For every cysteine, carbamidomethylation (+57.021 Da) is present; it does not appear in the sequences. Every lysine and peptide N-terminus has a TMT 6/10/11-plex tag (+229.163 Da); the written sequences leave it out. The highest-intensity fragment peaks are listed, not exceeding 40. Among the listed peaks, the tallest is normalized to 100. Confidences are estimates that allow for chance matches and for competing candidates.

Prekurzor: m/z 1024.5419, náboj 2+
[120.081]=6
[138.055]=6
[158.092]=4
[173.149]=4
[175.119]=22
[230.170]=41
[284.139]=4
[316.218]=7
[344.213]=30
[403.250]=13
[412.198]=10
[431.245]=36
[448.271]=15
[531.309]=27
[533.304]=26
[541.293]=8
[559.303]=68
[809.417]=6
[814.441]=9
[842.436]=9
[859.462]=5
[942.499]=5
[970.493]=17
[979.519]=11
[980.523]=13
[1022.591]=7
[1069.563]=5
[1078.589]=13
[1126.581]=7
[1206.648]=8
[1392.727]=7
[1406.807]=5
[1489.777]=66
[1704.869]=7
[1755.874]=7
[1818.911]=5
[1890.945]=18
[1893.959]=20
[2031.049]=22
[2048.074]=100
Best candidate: NSQPWQVGLFEGTSLR
P(correct): 0.99
Runners-up: none
PTMs: only the fixed ones; Molecular formula: C89[13C]4H143N24[15N]O27; Calculated mass: 2047.0690 Da; Precursor mass error: +0.1 ppm; Matched intensity: 84%; From protein: Kallikrein-12 (KLK12, Q9UKR0); Organism: Homo sapiens
Peak labels: imm. F at 120.081, y1-NH3 at 158.092, y1 at 175.119, intact tag at 230.170, int(PW) at 284.139, a1 at 316.218, b1 at 344.213, a2 at 403.250, int(QPW) at 412.198, b2 at 431.245, a3 at 531.309, y5 at 533.304, b3-H2O at 541.293, b3 at 559.303, y7 at 809.417, a5 at 814.441, b5 at 842.436, a6 at 942.499, b6 at 970.493, y9 at 979.519, y9+i at 980.523, b7 at 1069.563, y10 at 1078.589, b8 at 1126.581, y11 at 1206.648, y12 at 1392.727, y13 at 1489.777, y15 at 1704.869, parent at 2048.074

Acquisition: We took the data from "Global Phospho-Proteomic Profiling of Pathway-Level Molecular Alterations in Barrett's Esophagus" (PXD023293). Taxon: Homo sapiens. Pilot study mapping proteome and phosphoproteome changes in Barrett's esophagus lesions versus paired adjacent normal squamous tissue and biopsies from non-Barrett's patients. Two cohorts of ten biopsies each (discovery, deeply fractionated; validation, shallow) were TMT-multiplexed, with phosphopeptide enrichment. Sample conditions: material: esophageal biopsy; multiplexed: Barrett's esophagus, paired adjacent normal and non-Barrett's control biopsies. Peptides were generated by digestion with trypsin. The instrument used was Q Exactive HF-X. Where isotope peaks gave a fragment's charge, it was converted to its singly charged m/z.